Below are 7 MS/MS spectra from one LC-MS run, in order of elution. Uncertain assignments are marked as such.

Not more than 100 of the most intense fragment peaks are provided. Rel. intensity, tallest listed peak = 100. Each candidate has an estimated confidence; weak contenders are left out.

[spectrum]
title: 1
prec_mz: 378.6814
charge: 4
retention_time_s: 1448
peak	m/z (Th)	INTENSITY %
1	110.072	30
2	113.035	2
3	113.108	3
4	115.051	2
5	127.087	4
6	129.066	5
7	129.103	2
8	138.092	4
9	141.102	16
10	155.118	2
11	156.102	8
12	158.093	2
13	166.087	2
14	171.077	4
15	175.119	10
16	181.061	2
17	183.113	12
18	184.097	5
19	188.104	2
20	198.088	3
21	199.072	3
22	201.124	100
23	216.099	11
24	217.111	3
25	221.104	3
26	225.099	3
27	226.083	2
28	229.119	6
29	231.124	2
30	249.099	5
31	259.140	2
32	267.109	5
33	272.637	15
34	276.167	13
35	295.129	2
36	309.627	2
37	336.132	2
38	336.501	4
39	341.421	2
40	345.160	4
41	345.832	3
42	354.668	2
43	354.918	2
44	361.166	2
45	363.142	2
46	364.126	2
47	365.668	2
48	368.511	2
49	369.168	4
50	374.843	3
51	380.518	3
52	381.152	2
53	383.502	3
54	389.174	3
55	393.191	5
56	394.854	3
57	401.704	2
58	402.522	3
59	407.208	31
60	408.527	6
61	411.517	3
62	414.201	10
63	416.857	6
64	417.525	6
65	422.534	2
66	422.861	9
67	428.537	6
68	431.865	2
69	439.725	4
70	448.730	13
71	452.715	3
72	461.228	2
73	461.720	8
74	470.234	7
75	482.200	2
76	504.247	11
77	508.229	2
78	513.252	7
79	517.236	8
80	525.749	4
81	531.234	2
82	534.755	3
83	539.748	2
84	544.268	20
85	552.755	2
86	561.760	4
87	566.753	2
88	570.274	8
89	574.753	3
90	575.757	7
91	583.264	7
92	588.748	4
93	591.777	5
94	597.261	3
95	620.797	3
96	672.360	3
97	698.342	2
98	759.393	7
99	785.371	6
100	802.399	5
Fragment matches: 175.119: y1 +R, 276.167: y2 +T, 407.208: y3 +M, 544.268: y4 +H, 272.637: y4 2+, 802.399: y6 +SK[Carbamyl], 401.704: y6 2+, 470.234: y7 2+ +H, 534.755: y8 2+ +E, 591.777: y9 2+ +N, 394.854: y9 3+, 428.537: y10 3+ +T, 229.119: b2 +DL, 158.093: y1-NH3, 259.140: y2-NH3, 698.342: y5-NH3, 785.371: y6-NH3, 393.191: y6-NH3 2+, 461.228: y7-H2O 2+, 461.720: y7-NH3 2+, 525.749: y8-H2O 2+, 583.264: y9-NH3 2+, 201.124: a2, 188.104: int. TN-CO, 198.088: int. TN-H2O, 216.099: int. TN, 225.099: int. HS, 249.099: int. EH-H2O, 267.109: int. EH, 363.142: int. NEH-H2O, 381.152: int. NEH, 482.200: int. TNEH, 110.072: imm H
Proposed sequence: DLTNEHSK[Carbamyl]HMTR [medium]

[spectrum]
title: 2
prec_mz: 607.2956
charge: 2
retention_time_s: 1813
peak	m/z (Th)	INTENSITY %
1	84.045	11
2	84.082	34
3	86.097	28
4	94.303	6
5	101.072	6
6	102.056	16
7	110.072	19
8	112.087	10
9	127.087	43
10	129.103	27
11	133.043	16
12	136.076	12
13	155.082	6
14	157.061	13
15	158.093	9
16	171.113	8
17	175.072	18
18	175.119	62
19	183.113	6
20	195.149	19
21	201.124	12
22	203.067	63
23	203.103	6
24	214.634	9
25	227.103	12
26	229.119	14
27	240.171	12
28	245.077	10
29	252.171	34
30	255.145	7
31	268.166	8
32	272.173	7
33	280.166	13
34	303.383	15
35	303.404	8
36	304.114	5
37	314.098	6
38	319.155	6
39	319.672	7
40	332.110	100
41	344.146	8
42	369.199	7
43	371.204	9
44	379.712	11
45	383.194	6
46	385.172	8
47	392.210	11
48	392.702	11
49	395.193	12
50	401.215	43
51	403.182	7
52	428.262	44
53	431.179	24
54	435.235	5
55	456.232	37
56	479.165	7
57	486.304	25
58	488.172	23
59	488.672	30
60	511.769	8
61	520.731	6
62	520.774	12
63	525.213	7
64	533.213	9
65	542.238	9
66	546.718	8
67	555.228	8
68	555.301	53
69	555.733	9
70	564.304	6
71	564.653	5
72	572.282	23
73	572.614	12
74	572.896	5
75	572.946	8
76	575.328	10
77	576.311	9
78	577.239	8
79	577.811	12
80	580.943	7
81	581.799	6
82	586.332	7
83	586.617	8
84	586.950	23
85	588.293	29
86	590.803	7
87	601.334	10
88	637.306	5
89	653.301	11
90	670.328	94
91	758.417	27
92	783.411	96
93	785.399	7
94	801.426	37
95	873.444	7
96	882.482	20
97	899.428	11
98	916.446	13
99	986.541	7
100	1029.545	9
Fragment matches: 175.119: y1 +R, 369.199: y3 +GH, 456.232: y4 +S, 555.301: y5 +V, 670.328: y6 +N[Deamidated], 783.411: y7 +L, 392.210: y7 2+, 882.482: y8 +V, 203.067: b2 +SD, 332.110: b3 +E, 431.179: b4 +V, 158.093: y1-NH3, 653.301: y6-NH3, 314.098: b3-H2O, 175.072: a2, 304.114: a3, 403.182: a4, 344.146: int. DEV, 84.045: imm E-H2O, 86.097: imm L/I, 102.056: imm E, 110.072: imm H, 112.087: imm R-NH3
Proposed sequence: SDEVLN[Deamidated]VSGHR [high]

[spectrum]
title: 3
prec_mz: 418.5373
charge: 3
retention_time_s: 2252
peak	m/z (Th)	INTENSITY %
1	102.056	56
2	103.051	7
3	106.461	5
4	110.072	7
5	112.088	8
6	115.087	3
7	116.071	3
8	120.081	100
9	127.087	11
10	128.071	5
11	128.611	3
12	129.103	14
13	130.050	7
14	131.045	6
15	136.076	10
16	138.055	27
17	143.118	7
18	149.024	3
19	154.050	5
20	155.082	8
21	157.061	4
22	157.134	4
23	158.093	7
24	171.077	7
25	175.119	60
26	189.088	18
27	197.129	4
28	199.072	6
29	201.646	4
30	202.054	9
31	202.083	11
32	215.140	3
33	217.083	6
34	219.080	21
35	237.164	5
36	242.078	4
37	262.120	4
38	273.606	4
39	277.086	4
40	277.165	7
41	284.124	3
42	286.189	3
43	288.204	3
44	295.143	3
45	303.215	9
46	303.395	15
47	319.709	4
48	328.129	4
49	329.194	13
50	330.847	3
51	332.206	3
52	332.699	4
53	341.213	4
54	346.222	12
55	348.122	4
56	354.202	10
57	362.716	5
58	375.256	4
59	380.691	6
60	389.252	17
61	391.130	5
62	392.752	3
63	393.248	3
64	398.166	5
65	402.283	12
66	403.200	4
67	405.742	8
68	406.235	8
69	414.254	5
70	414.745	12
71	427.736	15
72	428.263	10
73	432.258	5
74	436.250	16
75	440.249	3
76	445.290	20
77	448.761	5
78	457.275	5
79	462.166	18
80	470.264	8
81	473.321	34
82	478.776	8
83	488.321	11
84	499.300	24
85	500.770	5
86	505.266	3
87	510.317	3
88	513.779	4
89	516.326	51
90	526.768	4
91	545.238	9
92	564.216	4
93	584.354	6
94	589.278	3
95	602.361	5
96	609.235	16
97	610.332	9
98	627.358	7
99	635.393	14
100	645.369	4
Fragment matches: no ion series assigned
Proposed sequence: none found

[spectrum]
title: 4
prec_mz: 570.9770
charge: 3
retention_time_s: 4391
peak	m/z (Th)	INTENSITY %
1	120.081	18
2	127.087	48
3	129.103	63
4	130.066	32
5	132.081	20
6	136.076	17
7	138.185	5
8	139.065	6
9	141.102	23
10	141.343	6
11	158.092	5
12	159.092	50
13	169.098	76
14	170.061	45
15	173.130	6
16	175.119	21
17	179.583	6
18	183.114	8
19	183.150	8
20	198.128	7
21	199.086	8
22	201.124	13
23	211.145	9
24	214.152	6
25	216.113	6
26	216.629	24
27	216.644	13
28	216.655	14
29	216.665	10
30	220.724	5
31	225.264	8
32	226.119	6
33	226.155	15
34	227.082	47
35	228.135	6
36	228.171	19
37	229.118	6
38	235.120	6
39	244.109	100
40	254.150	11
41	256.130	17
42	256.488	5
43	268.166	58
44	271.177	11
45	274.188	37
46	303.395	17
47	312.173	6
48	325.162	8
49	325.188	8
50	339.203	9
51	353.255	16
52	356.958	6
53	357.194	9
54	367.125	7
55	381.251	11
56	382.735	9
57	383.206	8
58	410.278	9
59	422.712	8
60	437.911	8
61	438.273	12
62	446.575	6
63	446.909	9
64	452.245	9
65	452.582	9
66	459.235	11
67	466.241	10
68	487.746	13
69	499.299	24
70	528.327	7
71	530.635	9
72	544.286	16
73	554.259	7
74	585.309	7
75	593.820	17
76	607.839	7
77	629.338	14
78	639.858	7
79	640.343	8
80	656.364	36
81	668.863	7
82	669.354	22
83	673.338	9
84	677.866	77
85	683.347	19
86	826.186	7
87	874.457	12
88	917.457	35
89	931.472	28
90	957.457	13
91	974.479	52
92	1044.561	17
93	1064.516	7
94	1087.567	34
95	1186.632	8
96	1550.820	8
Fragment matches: 175.119: y1 +R, 683.347: y5, 917.457: y7 +PH, 459.235: y7 2+, 974.479: y8 +G, 487.746: y8 2+, 1087.567: y9 +L, 544.286: y9 2+, 1186.632: y10 +V, 593.820: y10 2+, 629.338: y11 2+ +A, 677.866: y12 2+ +P, 452.245: y12 3+, 244.109: b2 +WG, 357.194: b3 +I, 158.092: y1-NH3, 957.457: y8-NH3, 585.309: y10-NH3 2+, 668.863: y12-H2O 2+, 669.354: y12-NH3 2+, 216.113: a2, 268.166: int. GIP, 339.203: int. GIPA, 381.251: int. IPAV, 438.273: int. PAVLG, 136.076: imm Y, 159.092: imm W, 452.582: y12 3+ isotope
Proposed sequence: WGIPAVLGPHSSK[Carbamyl]YR [fairly high]

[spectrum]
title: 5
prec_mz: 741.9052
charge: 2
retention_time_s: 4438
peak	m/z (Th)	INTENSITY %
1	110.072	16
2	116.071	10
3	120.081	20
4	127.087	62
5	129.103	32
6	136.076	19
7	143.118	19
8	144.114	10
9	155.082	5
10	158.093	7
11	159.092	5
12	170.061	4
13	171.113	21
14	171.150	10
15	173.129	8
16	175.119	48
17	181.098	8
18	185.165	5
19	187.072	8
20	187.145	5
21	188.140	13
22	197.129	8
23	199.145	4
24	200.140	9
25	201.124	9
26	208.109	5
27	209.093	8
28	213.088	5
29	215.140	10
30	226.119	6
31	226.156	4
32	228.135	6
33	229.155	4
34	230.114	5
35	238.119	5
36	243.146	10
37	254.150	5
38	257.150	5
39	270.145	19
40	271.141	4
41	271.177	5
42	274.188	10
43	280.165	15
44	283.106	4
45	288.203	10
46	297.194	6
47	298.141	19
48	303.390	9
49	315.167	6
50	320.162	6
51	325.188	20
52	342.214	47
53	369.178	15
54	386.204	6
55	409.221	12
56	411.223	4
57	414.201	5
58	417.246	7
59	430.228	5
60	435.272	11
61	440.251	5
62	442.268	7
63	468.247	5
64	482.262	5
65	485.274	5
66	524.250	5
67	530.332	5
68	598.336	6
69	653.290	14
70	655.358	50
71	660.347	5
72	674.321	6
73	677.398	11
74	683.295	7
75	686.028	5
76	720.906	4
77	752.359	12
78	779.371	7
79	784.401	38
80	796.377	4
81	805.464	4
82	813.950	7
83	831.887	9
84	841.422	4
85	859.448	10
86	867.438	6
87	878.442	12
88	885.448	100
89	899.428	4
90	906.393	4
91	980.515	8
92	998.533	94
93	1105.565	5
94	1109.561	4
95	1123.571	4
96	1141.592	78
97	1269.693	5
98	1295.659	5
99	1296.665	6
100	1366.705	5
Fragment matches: 175.119: y1 +R, 288.203: y2 +I, 435.272: y3 +F, 598.336: y4 +Y, 655.358: y5 +G, 784.401: y6 +E, 885.448: y7 +T, 998.533: y8 +L, 171.113: b2 +VA, 485.274: b4 +K[Carbamidomethyl]E, 158.093: y1-NH3, 271.177: y2-NH3, 867.438: y7-H2O, 980.515: y8-H2O, 1109.561: y9-H2O, 1295.659: y10-NH3, 1366.705: y11-NH3, 468.247: b4-NH3, 143.118: a2, 386.204: int. AK[Carbamidomethyl]E, 120.081: imm F, 136.076: imm Y, 1296.665: y10-NH3 isotope
Proposed sequence: VAK[Carbamidomethyl]ELTEGYFIR [low]; or [Carbamidomethyl]-VAKELTEGYFIR [very low]; or VAKE[Carbamidomethyl]LTEGYFIR [very low]

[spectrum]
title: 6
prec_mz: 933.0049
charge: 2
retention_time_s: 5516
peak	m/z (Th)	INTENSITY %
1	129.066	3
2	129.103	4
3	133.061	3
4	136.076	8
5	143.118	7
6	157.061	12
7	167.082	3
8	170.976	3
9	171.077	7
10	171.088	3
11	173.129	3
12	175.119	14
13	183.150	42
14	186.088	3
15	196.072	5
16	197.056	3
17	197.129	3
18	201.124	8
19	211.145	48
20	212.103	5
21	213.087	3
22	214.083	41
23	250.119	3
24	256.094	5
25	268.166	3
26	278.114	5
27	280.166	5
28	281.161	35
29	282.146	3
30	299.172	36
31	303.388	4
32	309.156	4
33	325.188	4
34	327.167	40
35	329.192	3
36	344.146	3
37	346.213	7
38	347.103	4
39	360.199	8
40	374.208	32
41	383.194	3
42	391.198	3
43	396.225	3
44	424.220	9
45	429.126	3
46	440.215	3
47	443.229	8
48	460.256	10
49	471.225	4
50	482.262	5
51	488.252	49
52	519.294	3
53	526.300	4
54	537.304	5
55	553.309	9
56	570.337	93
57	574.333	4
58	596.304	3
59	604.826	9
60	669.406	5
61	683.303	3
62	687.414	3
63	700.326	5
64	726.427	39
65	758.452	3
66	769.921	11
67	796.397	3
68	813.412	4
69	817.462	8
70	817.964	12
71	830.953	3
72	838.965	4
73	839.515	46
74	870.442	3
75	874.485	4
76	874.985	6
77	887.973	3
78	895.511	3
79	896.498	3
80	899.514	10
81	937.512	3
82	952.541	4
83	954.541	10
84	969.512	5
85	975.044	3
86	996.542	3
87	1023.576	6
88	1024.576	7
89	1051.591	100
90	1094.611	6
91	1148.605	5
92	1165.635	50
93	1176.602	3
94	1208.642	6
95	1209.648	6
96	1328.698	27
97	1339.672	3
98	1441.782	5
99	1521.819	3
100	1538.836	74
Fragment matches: 175.119: y1 +R, 360.199: y3 +GQ, 570.337: y5 +PL, 669.406: y6 +V, 726.427: y7 +G, 839.515: y8 +I, 954.541: y9 +D, 1051.591: y10 +P, 526.300: y10 2+, 1165.635: y11 +N, 1328.698: y12 +Y, 1441.782: y13 +L, 1538.836: y14 +P, 769.921: y14 2+, 157.061: b1 +[Formyl]-Q, 214.083: b2 +G, 327.167: b3 +I, 424.220: b4 +P, 537.304: b5 +L, 553.309: y5-NH3, 937.512: y9-NH3, 1148.605: y11-NH3, 1521.819: y14-NH3, 817.462: y15-H2O 2+, 196.072: b2-H2O, 197.056: b2-NH3, 309.156: b3-H2O, 519.294: b5-H2O, 796.397: b7-H2O, 129.066: a1, 186.088: a2, 299.172: a3, 396.225: a4, 183.150: int. IP-CO, 197.129: int. VP, 211.145: int. IP, 212.103: int. NP, 213.087: int. PD, 250.119: int. YN-CO, 268.166: int. GIP, 278.114: int. YN, 374.208: int. PLY, 383.194: int. PDIG, 391.198: int. LYN, 440.215: int. NPDI, 482.262: int. PDIGV, 488.252: int. PLYN, 136.076: imm Y, 817.964: y15-H2O 2+ isotope
Proposed sequence: [Formyl]-QGIPLYNPDIGVPLGQR [fairly high]

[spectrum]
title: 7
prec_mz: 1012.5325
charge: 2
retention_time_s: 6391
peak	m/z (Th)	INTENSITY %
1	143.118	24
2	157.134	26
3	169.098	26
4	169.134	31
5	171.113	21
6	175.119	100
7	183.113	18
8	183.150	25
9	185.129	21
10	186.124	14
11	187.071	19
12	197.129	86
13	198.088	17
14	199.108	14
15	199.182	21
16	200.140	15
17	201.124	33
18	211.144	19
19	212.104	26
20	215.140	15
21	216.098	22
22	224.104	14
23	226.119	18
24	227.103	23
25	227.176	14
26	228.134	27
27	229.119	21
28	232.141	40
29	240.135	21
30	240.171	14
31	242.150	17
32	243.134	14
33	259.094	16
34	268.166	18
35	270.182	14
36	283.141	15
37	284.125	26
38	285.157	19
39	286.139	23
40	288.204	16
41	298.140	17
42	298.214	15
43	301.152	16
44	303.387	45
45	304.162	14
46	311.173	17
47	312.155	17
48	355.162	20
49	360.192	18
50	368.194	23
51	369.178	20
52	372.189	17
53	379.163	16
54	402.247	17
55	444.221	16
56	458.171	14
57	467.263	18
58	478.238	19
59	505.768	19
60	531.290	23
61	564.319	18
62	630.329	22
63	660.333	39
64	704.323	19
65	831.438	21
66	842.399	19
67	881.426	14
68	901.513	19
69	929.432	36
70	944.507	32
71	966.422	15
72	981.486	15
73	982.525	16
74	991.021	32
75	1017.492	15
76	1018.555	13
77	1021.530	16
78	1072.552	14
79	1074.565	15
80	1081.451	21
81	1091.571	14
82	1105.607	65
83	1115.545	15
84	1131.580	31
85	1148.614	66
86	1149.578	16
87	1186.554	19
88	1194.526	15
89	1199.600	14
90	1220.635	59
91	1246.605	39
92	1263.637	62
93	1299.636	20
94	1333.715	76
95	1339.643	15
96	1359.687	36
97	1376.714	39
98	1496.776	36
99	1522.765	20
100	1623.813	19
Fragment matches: 175.119: y1 +R, 288.204: y2 +I, 402.247: y3 +N, 531.290: y4 +E, 660.333: y5 +E, 831.438: y6 +K[Carbamyl], 1148.614: y9 +GFL, 1263.637: y10 +D, 1376.714: y11 +L, 270.182: b3 +VGI, 1074.565: y8-NH3, 1131.580: y9-NH3, 1246.605: y10-NH3, 1359.687: y11-NH3, 1522.765: y12-NH3, 1623.813: y13-NH3, 467.263: b5-H2O, 630.329: b6-H2O, 285.157: int. GIN, 286.139: int. LDG, 379.163: int. NTY
Proposed sequence: VGINTYLDGFLK[Carbamyl]EENIR [fairly high]

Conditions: Material from Methanococcus maripaludis was analysed. The sample: strain: JJ (DSM 2067); genome: CP026606; material: cells; medium: McSe medium. Protein cleavage by trypsin. MS/MS on Q Exactive, fragmentation by HCD.